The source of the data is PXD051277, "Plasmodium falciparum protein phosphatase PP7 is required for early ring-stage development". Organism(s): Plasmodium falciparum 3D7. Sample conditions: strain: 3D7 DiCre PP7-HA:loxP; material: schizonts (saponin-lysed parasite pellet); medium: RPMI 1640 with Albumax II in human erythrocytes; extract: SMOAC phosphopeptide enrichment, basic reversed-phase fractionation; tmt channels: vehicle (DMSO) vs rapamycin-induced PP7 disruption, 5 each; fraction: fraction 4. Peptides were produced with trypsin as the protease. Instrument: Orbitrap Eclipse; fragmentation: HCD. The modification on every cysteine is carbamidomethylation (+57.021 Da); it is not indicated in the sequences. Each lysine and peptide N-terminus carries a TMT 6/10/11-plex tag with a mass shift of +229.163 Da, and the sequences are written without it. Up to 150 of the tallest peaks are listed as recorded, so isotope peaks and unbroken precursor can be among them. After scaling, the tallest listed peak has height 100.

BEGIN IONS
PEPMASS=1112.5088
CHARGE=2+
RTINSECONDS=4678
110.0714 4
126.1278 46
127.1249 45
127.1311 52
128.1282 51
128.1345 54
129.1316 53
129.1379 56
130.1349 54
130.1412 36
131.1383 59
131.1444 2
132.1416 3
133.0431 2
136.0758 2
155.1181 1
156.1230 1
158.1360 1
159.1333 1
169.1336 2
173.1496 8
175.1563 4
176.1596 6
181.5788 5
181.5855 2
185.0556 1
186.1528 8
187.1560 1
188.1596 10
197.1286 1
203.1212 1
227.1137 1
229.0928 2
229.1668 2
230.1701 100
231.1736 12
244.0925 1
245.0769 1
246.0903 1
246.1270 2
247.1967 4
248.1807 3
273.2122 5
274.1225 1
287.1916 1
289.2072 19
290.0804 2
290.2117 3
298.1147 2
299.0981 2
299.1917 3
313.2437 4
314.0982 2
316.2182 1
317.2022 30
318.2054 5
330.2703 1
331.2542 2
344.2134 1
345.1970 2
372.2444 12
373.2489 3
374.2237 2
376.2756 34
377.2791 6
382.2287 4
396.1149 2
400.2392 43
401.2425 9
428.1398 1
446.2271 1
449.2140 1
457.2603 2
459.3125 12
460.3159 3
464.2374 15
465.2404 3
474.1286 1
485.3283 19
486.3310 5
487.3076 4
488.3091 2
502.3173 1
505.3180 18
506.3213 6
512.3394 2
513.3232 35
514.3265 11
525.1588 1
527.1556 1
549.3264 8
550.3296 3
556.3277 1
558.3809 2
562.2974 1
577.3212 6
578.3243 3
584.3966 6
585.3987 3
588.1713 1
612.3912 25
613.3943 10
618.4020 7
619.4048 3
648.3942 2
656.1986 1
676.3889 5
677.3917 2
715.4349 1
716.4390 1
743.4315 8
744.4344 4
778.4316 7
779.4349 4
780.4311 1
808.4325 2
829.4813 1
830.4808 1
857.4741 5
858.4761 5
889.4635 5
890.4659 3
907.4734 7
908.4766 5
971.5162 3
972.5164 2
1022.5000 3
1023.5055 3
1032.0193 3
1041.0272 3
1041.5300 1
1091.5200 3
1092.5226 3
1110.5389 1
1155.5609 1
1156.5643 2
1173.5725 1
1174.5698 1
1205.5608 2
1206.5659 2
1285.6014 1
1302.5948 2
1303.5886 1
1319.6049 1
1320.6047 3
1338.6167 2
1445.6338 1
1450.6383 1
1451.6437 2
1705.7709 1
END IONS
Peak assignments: y1 (376.28) | y2 (505.32) | y3 (618.40) | y4 (778.43) | y5 (907.47) | y6 (1022.50) | b1 (317.20) | b2 (464.24) | b3 (577.32) | b4 (676.39) | y2-H2O (487.31) | y5-H2O (889.46) | y7-H3PO4 (1091.52) | y8-H3PO4 (1205.56) | y9-H3PO4 (1319.60) | y10-H3PO4 (1450.64) | b2-CH4SO (400.24) | b2-H2O (446.23) | b3-CH4SO (513.32) | b4-CH4SO (612.39) | b5-CH4SO (743.43) | b6-CH4SO (857.47) | b7-CH4SO (971.52) | a1 (289.21) | a3 (549.33) | a4 (648.39) | immonium C(cam) (133.04) | whole tag (230.17) | reporter (126.13) | reporter (127.12) | reporter (127.13) | reporter (128.13) | reporter (128.13) | reporter (129.13) | reporter (129.14) | reporter (130.13) | reporter (130.14) | reporter (131.14) | reporter (131.14) | reporter 13C (132.14) | whole tag 13C (231.17) | a1 13C (290.21) | b1 13C (318.21) | y1 13C (377.28) | b2-CH4SO 13C (401.24) | b2 13C (465.24) | y2-H2O 13C (488.31) | y2 13C (506.32) | b3-CH4SO 13C (514.33) | a3 13C (550.33) | b3 13C (578.32) | b4-CH4SO 13C (613.39) | y3 13C (619.40) | b4 13C (677.39) | b5-CH4SO 13C (744.43) | y4 13C (779.43) | y4 13C2 (780.43) | b6-CH4SO 13C (858.48) | y5-H2O 13C (890.47) | y5 13C (908.48) | b7-CH4SO 13C (972.52) | y6 13C (1023.51) | y7-H3PO4 13C (1092.52) | y8-H3PO4 13C (1206.57)
Proposed sequence: SM[Oxidation]IVMNNS[Phospho]DECIEK (secure)
Modified residues: oxidation on M2 and phosphorylation on S8 | Molecular formula: C82[13C]8H153N20[15N]2O34PS3 | Protein: Protein DOP1 homolog PFC0245c (PFC0245c, O97239) | Protein positions: 2811-2824 | Taxon: Plasmodium falciparum | Stretches of unproven order: M5-S8